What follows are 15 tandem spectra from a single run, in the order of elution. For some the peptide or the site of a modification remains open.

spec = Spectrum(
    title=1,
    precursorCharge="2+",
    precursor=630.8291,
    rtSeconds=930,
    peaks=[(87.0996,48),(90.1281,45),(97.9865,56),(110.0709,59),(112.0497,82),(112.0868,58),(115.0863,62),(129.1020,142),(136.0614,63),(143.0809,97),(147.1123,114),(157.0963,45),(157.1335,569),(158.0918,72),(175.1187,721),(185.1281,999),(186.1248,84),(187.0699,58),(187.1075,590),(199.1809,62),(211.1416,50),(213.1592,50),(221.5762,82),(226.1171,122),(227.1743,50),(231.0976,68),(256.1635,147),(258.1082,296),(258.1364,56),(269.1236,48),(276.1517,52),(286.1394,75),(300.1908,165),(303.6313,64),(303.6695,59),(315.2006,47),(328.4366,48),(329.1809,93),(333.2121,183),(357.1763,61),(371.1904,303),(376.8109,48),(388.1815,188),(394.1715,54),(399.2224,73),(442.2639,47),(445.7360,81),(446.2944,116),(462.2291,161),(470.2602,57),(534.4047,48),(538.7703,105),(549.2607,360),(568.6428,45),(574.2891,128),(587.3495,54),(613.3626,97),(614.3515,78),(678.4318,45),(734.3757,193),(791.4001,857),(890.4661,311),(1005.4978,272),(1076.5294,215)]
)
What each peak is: 175.12: y1; 462.23: y4; 549.26: y5; 734.38: y6; 791.40: y7; 890.47: y8; 445.74: y8(2+); 1005.50: y9; 1076.53: y10; 538.77: y10(2+); 574.29: y11(2+); 185.13: b2; 256.16: b3; 371.19: b4; 470.26: b5; 158.09: y1-NH3; 388.18: y3-NH3; 157.13: a2; 442.26: a5; 115.09: AA-CO internal; 129.10: VG-CO internal; 143.08: AA internal; 157.10: VG internal; 187.07: AD internal; 231.10: TE internal; 258.11: AAD internal; 286.14: ADV internal; 357.18: AADV internal; 112.09: immonium R-NH3
Sequence: LAADVGK(cam)SGTER (likely, 75%); alternatively something unlisted (unlikely, 25%)

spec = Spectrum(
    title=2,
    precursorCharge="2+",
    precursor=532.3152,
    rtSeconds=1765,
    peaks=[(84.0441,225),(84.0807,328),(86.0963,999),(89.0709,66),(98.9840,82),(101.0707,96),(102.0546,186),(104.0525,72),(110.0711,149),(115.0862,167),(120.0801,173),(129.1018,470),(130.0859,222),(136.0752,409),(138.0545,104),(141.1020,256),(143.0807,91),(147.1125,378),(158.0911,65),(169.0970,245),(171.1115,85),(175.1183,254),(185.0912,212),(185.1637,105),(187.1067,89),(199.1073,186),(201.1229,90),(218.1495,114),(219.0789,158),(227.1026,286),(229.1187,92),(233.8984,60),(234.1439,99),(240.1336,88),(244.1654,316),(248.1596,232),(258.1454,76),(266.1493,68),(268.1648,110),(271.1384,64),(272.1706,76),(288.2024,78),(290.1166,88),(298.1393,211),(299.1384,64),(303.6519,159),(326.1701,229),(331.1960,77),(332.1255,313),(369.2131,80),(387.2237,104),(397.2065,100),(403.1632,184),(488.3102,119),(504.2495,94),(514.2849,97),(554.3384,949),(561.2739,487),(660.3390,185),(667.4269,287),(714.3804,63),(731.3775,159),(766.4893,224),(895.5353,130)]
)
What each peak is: 175.12: y1; 272.17: y2; 554.34: y4; 667.43: y5; 766.49: y6; 895.54: y7; 169.10: b2; 298.14: b3; 397.21: b4; 158.09: y1-NH3; 141.10: a2; 369.21: a4; 326.17: PEV internal; 84.04: immonium E-H2O; 86.10: immonium L/I; 102.05: immonium E
Sequence: APEVLPK(cam)PR (likely, 75%); alternatively something unlisted (unlikely, 25%)

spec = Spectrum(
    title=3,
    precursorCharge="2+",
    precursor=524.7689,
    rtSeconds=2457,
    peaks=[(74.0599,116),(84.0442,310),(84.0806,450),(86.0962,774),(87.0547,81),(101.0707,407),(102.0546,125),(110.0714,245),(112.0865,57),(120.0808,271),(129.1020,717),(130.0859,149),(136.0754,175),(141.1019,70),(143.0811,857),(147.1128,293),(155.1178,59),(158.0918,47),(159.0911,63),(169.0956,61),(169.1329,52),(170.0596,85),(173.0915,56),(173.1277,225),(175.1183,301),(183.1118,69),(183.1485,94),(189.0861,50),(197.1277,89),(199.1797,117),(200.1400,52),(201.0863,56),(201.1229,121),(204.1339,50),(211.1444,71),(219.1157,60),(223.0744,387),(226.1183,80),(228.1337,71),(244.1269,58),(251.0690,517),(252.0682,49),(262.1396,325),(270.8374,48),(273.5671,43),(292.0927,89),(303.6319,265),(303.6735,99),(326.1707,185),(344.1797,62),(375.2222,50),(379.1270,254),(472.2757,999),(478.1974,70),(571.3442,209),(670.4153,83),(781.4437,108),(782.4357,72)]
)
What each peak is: 147.11: y1; 262.14: y2; 375.22: y3; 472.28: y4; 571.34: y5; 670.42: y6; 251.07: b2; 379.13: b3; 478.20: b4; 129.10: y1-H2O; 130.09: y1-NH3; 244.13: y2-H2O; 781.44: y7-NH3; 223.07: a2; 326.17: PLD internal; 84.04: immonium Q-NH3; 84.08: immonium K-NH3; 86.10: immonium L/I; 101.07: immonium Q
Sequence: SM(diox)QVVPLDK (probable, 85%); alternatively something unlisted (unlikely, 15%)
Explained intensity: 58%; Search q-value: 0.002; Order taken from the database: S1-M2

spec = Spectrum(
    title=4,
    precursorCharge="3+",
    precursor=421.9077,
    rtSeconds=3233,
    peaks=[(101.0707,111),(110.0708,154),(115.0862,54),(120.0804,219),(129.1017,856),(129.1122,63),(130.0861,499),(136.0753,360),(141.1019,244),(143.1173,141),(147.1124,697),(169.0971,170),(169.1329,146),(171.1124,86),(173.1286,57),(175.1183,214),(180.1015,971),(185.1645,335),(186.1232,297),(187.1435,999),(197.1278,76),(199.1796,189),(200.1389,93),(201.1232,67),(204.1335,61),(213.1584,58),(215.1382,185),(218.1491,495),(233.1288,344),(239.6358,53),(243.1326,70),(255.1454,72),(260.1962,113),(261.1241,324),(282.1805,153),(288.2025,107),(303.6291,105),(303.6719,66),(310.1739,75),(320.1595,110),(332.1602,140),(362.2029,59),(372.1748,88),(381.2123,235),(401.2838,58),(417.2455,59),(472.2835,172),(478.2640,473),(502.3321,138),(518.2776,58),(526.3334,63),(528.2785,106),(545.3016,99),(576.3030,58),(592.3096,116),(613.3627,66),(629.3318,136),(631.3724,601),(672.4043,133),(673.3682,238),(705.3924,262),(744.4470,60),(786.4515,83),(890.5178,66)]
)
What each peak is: 147.11: y1; 218.15: y2; 381.21: y3; 478.26: y4; 239.64: y4(2+); 592.31: y5; 705.39: y6; 261.12: b2; 672.40: b5; 786.45: b6; 129.10: y1-H2O; 130.09: y1-NH3; 200.14: y2-H2O; 201.12: y2-NH3; 197.13: b2-CH4SO; 233.13: a2; 332.16: PYA internal; 526.33: LK(cam)LN internal; 136.08: immonium Y
Sequence: IM(ox)LK(cam)LNPYAK (likely, 65%); alternatively (cam)-IM(ox)LKLNPYAK (unlikely, 10%); alternatively something unlisted (unlikely, 25%)
These differ only in where the modification sits.

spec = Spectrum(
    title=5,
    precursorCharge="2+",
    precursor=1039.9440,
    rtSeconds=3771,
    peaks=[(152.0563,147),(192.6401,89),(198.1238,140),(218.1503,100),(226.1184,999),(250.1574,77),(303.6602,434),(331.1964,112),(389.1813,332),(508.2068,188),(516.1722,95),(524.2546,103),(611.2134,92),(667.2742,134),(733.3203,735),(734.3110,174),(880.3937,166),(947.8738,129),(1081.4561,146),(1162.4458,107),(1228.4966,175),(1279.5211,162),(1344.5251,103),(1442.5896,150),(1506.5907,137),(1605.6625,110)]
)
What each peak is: 218.15: y2; 733.32: y6; 880.39: y7; 1081.46: y9; 1228.50: y10; 1506.59: y12; 947.87: y15(2+); 1279.52: y11-CH4SO; 1442.59: y12-CH4SO; 1605.66: y13-CH4SO; 389.18: PQY internal; 667.27: PQYYD internal
Sequence: IAPQYYDM(ox)SNFPQ(deam)C(cam)EAK (likely, 65%); alternatively something unlisted (unlikely, 35%)

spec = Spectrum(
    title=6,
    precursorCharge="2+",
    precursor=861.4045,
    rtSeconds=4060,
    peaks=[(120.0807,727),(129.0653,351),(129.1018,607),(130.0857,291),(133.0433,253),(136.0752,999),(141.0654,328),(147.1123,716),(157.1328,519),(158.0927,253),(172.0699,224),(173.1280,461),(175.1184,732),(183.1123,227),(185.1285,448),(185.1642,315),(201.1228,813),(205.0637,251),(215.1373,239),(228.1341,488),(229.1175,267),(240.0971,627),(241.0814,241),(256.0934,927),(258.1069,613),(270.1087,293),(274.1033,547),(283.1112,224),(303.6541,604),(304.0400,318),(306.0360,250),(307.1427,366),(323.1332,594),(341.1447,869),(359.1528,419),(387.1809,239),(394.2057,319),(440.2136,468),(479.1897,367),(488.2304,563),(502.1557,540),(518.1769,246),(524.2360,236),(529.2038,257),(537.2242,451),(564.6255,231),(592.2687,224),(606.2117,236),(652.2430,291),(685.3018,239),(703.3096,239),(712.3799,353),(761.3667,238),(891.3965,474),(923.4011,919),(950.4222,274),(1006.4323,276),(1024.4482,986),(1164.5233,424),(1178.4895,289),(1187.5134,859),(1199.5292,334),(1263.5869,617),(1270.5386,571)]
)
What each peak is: 147.11: y1; 307.14: y2; 479.19: y4; 592.27: y5; 950.42: y8; 1164.52: y10; 1263.59: y11; 258.11: b2; 359.15: b3; 129.10: y1-H2O; 130.09: y1-NH3; 703.31: y6-NH3; 240.10: b2-H2O; 241.08: b2-NH3; 341.14: b3-H2O; 440.21: b4-H2O; 133.04: immonium C(cam)
Sequence: EQTVVDVTEQLGDC(cam)K with an M+1 precursor (confident, 99%)
Explained intensity: 27%; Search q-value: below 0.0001; Order taken from the database: E1-Q2, D6-V7, T8-Q10, G12-D13

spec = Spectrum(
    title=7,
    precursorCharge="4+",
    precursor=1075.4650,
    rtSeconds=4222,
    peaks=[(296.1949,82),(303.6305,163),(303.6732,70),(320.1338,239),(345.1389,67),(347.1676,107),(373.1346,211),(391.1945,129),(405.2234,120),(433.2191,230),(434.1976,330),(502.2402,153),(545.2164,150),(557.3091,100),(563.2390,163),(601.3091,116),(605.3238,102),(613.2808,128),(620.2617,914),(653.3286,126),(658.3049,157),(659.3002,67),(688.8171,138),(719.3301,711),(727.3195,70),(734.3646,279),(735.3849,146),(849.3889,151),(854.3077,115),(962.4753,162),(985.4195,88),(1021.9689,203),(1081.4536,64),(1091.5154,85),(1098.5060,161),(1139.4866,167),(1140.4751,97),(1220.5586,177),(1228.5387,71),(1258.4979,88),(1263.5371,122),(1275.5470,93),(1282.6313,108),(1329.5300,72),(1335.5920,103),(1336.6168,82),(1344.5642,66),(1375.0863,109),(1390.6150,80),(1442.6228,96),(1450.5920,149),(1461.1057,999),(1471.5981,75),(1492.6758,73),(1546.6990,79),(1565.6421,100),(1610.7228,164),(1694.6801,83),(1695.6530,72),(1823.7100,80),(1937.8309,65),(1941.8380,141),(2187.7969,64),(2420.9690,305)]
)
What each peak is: none
Sequence: no confident match

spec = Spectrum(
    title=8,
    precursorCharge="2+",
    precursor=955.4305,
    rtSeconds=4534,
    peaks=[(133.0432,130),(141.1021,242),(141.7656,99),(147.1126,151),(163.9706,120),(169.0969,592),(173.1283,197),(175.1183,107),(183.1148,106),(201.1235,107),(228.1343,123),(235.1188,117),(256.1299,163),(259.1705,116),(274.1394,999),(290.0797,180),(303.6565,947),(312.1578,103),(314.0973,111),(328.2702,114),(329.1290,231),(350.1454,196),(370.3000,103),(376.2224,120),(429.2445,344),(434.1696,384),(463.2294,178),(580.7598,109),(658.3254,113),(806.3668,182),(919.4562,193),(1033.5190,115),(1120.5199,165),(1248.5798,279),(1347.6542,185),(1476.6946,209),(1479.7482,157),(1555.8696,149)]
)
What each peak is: 274.14: y3; 434.17: y4; 235.12: b2; 350.15: b3; 463.23: b4; 806.37: b7; 919.46: b8; 1120.52: b10; 1248.58: b12; 1347.65: b13; 1476.69: b14; 256.13: y3-H2O; 580.76: b11-NH3(2+); 141.10: PA-CO internal; 169.10: PA internal; 228.13: IN internal; 290.08: EC(cam) internal; 329.13: C(cam)PA internal; 133.04: immonium C(cam)
Sequence: PHDIIDDINSGAVEC(cam)PAS (confident, 99%)
Explained intensity: 59%; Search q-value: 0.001; Order taken from the database: P1-H2, I5-D7, N9-S10, G11-A12, P16-S18

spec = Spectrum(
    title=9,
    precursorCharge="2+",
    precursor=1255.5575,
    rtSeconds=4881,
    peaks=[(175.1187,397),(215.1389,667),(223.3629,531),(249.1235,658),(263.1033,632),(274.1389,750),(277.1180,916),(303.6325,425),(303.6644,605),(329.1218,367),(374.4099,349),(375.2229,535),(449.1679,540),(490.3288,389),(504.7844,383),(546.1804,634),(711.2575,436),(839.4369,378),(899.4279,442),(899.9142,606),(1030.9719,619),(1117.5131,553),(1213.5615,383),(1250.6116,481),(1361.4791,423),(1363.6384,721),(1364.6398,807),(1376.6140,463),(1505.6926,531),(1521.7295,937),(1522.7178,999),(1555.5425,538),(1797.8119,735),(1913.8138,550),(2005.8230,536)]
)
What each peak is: 375.22: y3; 1363.64: y11; 1521.73: y13; 1797.81: y15; 899.43: y15(2+); 277.12: b2; 449.17: b4; 711.26: b6; 249.12: a2; 1364.64: y11 13C
Sequence: FEGDFDFESANAQFNREELDK with an M+2 precursor (likely, 70%); alternatively FEGDFDFESANAQFN(deam)REELDK with an M+1 precursor (unlikely, 10%); alternatively something unlisted (unlikely, 20%)
Deamidation and a 13C precursor both add about 1 Da.

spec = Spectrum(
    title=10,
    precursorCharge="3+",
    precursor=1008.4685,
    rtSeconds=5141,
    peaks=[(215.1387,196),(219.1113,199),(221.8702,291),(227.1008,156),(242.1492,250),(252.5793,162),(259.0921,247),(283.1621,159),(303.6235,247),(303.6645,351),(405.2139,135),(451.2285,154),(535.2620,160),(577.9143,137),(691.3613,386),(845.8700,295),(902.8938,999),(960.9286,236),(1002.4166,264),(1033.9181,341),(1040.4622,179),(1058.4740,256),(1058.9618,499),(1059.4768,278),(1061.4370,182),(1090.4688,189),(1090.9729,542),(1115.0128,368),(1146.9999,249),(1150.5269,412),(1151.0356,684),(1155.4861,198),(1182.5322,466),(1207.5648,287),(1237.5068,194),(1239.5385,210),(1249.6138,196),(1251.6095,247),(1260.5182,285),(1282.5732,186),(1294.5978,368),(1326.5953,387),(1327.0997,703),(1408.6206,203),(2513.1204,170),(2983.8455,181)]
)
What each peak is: 535.26: y4; 691.36: y5; 845.87: y15(2+); 902.89: y16(2+); 1033.92: y18(2+); 1090.47: y19(2+); 1147.00: y20(2+); 1182.53: y21(2+); 1282.57: y23(2+); 242.15: b3; 1058.47: y19-CH4SO(2+); 1115.01: y20-CH4SO(2+); 1150.53: y21-CH4SO(2+); 1090.97: y19(2+) 13C; 1151.04: y21-CH4SO(2+) 13C
Sequence: GLAQSSLALLM(ox)DNPGEENAASEDRWSSR with an M+3 precursor (likely, 65%); alternatively GLAQ(deam)SSLALLM(ox)DNPGEENAASEDRWSSR with an M+2 precursor (unlikely, 20%)
Deamidation and a 13C precursor both add about 1 Da.

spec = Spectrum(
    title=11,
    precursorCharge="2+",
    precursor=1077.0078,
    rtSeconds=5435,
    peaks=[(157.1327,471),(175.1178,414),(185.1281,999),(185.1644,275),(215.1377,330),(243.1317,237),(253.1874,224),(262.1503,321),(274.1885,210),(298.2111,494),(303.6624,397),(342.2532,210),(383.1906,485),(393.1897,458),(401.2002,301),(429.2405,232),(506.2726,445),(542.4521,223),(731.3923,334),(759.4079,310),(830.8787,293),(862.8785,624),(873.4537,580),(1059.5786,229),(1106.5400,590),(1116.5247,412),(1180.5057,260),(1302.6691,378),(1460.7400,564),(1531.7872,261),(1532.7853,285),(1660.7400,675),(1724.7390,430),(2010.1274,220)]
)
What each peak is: 175.12: y1; 262.15: y2; 393.19: y3; 506.27: y4; 759.41: y7; 873.45: y9; 1180.51: y11; 1724.74: y16; 862.88: y16(2+); 185.13: b2; 298.21: b3; 1116.52: y11-CH4SO; 1660.74: y16-CH4SO; 830.88: y16-CH4SO(2+); 157.13: a2; 215.14: LE-CO internal; 243.13: LE internal
Sequence: LALEPGENFC(cam)M(ox)GGPGVIMSR with an M+2 precursor (confident, 98%)
Explained intensity: 59%; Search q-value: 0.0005; Order taken from the database: L1-A2, P5-F9, C10-M11, P14-V16

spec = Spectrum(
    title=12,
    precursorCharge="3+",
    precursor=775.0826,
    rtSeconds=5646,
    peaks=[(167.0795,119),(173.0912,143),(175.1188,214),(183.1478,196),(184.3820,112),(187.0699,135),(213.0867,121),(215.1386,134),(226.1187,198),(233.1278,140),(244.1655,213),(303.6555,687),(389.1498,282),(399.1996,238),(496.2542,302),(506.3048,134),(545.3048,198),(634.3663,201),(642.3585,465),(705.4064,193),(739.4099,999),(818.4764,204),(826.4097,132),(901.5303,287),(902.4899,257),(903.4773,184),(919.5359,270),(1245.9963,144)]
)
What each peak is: 244.17: y2; 545.30: y5; 642.36: y6; 739.41: y7; 902.49: y8; 506.30: b5; 634.37: b6; 705.41: b7; 818.48: b8; 919.54: b9; 901.53: b9-H2O; 215.14: LT internal; 389.15: PSM(ox)G internal; 399.20: PPGF internal; 496.25: PPPGF internal
Sequence: ALAHLQALTPSM(ox)GLYPPPGFPK with an M+1 precursor (probable, 90%)
Explained intensity: 63%; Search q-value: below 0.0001; Order taken from the database: A1-L5, P10-L14, P18-F20, P21-K22

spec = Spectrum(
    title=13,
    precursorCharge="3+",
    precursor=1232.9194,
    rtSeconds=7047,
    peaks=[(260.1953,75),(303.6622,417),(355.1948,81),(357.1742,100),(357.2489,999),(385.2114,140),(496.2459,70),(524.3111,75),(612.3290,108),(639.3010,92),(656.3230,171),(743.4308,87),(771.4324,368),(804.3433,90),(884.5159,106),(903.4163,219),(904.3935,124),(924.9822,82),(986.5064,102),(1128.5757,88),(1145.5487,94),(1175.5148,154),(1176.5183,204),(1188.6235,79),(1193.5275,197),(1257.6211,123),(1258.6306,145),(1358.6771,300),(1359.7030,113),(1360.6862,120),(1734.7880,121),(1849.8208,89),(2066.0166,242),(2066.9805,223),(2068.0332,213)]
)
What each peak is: 260.20: y2; 357.25: y3; 743.43: y7; 986.51: y9; 1358.68: y13; 1734.79: y16; 1193.53: b12; 355.19: b4-H2O; 1175.51: b12-H2O; 1176.52: b12-NH3; 357.17: INE internal
Sequence: LGTTAGQM(ox)C(cam)SGLPGLSSVDIN(deam)NFGDSINESEGIPLK with an M+1 precursor (unlikely, 25%); alternatively LGTTAGQM(ox)C(cam)SGLPGLSSVDINN(deam)FGDSINESEGIPLK with an M+1 precursor (unlikely, 20%); alternatively LGTTAGQM(ox)C(cam)SGLPGLSSVDINNFGDSINESEGIPLK with an M+2 precursor (unlikely, 10%); alternatively something unlisted (possible, 45%)
Deamidation and a 13C precursor both add about 1 Da.

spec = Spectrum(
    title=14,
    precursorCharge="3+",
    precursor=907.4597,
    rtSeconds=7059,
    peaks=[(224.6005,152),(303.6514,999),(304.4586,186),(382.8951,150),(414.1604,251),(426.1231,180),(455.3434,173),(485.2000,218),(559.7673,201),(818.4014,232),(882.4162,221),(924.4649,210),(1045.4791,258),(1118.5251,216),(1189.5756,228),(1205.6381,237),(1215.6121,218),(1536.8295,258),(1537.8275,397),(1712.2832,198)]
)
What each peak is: 303.65: y5(2+); 882.42: y7; 1045.48: y8; 924.46: b8; 1205.64: b11; 1536.83: b14; 818.40: y7-CH4SO; 1118.53: y9-CH4SO; 1537.83: b14 13C
Sequence: VLEARPEEPIAFLAHYFENM(ox)GLR with an M+2 precursor (probable, 90%)
Explained intensity: 58%; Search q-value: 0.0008; Order taken from the database: V1-E8, P9-A11, F12-A14, F17-E18, N19-R23

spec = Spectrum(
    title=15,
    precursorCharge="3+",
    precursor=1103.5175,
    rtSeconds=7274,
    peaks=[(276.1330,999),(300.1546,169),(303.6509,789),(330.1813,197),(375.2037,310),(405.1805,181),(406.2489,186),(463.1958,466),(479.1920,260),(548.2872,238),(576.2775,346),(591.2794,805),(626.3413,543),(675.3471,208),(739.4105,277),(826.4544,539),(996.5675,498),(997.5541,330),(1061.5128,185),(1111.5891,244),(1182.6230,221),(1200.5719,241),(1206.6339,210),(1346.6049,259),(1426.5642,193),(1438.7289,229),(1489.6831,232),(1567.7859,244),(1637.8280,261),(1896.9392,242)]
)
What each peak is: 626.34: y6; 739.41: y7; 826.45: y8; 996.57: y10; 1111.59: y11; 1182.62: y12; 1438.73: y14; 1567.79: y15; 1896.94: y18; 1200.57: y23(2+); 1346.60: y25(2+); 276.13: b3; 375.20: b4
Sequence: GFAVLEYETAEMAEEAQ(deam)QQADGLSLGGSHLR (possible, 50%); alternatively GFAVLEYETAEMAEEAQQQ(deam)ADGLSLGGSHLR (unlikely, 15%); alternatively GFAVLEYETAEMAEEAQQ(deam)QADGLSLGGSHLR (unlikely, 10%); alternatively GFAVLEYETAEMAEEAQQQADGLSLGGSHLR with an M+1 precursor (unlikely, 10%); alternatively something unlisted (unlikely, 15%)

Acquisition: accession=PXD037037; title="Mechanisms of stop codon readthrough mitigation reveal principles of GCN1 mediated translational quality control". The study's record names Caenorhabditis elegans and Homo sapiens. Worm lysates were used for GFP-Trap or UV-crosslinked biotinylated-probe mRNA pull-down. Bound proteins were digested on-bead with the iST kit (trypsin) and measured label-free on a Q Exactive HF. The digest was prepared with trypsin. Instrument used: Q Exactive HF. Fragmentation used: HCD.